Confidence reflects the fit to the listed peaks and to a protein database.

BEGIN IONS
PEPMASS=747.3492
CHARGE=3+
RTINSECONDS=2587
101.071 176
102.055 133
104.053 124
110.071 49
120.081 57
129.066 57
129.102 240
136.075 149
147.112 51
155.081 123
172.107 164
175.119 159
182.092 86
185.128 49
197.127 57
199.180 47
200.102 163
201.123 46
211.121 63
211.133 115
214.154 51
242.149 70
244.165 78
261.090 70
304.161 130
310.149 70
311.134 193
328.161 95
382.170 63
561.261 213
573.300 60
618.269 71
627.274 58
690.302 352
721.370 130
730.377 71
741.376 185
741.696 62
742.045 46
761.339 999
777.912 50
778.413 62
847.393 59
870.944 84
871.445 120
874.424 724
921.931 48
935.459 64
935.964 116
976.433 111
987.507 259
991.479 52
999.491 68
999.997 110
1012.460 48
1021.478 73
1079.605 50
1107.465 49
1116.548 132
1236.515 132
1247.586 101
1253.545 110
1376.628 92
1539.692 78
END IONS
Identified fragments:
101.071 a1+
102.055 E immonium
104.053 M immonium
136.075 Y immonium
172.107 a2+
175.119 y1+
182.092 b2-H2O+
185.128 internal LA
200.102 b2+
261.090 internal EM
304.161 y2+
310.149 b3-H2O+
311.134 b3-NH3+
328.161 b3+
382.170 b4-NH3+
561.261 y4+
618.269 b11-H2O++
627.274 b11++
690.302 y5+
761.339 y6+
847.393 b8-NH3+
874.424 y7+
976.433 b9-NH3+
987.507 y8+
1012.460 y17-NH3++
1107.465 b10-NH3+
1116.548 y9+
1236.515 b11-NH3+
1247.586 y10+
1253.545 b11+
1376.628 y11+
1539.692 y12+
Call: QAQASSKYEMEILAEQEER
P(correct): 0.90
PTMs: none | Formula: C93H150N26O36S | Precursor mass error: -7.5 ppm | From protein: EF-hand domain-containing protein D2-like (LOC116296524, A0A6P8HVH6) | Protein positions: 152-170 | Measured neutral mass: 2239.026 Da | Order taken from the database: Q1-A2, A4-K7, Q16-E17

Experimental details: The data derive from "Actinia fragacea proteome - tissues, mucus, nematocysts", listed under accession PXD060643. Taxonomy: Actinia fragacea. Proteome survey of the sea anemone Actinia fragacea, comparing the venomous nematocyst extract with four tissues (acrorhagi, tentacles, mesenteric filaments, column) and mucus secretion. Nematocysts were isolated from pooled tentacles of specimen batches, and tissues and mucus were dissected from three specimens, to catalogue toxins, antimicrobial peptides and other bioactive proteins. Recorded for this sample: material: nematocysts; extract: SDT buffer protein extract, trypsin digest. Digest: trypsin. Instrument of acquisition: Q Exactive HF.